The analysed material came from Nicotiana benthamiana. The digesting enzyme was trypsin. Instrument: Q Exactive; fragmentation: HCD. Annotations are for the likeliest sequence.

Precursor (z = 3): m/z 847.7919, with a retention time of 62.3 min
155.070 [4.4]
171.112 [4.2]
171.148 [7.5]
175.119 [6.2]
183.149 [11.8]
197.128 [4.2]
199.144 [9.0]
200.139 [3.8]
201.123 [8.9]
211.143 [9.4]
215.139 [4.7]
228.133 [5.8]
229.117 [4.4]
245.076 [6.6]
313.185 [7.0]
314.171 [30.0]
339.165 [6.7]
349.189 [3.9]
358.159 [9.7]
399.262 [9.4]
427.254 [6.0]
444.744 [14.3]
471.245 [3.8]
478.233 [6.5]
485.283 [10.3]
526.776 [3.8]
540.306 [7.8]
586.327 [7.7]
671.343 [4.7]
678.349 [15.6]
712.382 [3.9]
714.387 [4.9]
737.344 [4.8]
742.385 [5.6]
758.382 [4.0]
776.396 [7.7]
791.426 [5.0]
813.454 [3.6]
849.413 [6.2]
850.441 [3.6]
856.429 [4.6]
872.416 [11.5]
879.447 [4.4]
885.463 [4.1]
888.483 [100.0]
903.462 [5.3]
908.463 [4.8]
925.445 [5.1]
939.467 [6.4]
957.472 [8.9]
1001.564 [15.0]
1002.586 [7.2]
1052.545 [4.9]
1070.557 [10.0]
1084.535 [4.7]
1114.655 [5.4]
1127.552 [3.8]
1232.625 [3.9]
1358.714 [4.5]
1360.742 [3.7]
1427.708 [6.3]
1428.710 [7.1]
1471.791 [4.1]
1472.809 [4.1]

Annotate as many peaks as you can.
| m/z | ion |
|---|---|
| 888.483 | y_8 |
| 314.171 | b_3 |
| 678.349 | y_6 |
| 1001.564 | y_9 |
| 444.744 | y_8²⁺ |
| 183.149 | int. IP-CO |
| 1070.557 | b_10 |
| 358.159 | int. LDE |
| 211.143 | int. IP |
| 399.262 | a_4 |
| 199.144 | b_2 |
| 201.123 | y_2-NH3 |
| 957.472 | b_9 |
| 540.306 | int. PISLE |
| 171.148 | a_2 |
| 1428.710 | b_13 13C |
| 245.076 | int. DE |
| 478.233 | y_4 |
| 939.467 | b_9-H2O |
| 1427.708 | b_13 |
| 427.254 | b_4 |
| 1114.655 | y_10 |
| 791.426 | y_7 |
| 1052.545 | b_10-H2O |
| 215.139 | int. TI |
| 671.343 | y_12-NH3²⁺ |
| 856.429 | b_8 |
| 1358.714 | y_12 |
| 229.117 | int. DI |
| 197.128 | int. TI-H2O |
| 1471.791 | y_13 |
| 349.189 | y_3 |
| 471.245 | int. ILDE |
| 200.139 | y_2-H2O |

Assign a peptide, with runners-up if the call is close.
VVDIPNSMTILDELLPISLEMAK
Assignment confidence: 0.99
Alternatives: none

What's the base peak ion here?
The ion at m/z 888.483 is y_8, corresponding to the last 8 residues (PISLEMAK), charge 1+.

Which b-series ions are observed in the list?
b2, b3, b4, b8, b9, b10 and b13.

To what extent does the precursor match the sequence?
Theoretical m/z = 847.7900, thus error = +2.2 ppm.